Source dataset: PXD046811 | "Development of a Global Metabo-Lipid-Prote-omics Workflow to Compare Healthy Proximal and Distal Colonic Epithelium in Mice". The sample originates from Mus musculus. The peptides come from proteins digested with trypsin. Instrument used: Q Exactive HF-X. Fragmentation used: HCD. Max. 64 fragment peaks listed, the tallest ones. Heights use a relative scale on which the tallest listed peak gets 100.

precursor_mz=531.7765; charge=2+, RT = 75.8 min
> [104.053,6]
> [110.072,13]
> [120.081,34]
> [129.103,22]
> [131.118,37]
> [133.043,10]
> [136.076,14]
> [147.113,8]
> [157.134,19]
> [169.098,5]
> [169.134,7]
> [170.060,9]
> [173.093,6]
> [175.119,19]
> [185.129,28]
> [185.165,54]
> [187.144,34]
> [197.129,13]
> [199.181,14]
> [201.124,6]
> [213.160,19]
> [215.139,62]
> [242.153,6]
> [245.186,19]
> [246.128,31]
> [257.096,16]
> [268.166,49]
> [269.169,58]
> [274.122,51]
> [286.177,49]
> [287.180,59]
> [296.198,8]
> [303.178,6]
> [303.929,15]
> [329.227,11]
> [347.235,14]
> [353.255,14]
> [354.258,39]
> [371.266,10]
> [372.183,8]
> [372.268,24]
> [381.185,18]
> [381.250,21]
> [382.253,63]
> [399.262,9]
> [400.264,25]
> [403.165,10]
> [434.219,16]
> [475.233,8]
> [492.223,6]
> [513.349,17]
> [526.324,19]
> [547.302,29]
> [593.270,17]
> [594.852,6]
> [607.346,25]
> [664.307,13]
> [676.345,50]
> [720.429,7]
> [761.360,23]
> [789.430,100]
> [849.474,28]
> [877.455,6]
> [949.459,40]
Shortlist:
1. IC[Carbamidomethyl]LEIMQR | 99%
Modified residues: carbamidomethylation on C2; Chemical formula: C44H79N13O13S2; Error: +2.1 ppm; Explained intensity: 25%; Backbone bonds with an ion: 7 of 7; Organism: Mus musculus; Measured neutral mass: 1061.538 Da
Peak labels:
789.43: y6
274.12: b2
676.35: y5
949.46: y7
246.13: a2
547.30: y4
175.12: y1
434.22: y3
133.04: imm(C(cam))
403.17: int C[Carbamidomethyl]LE
475.23: y7²⁺
104.05: imm(M)
303.18: y2
Apparently also in the isolation window: MKLNISFPATGC[Carbamidomethyl]QK [z=3] - y1 147.11, y4 492.22, y5 593.27, y6 664.31, y7 761.36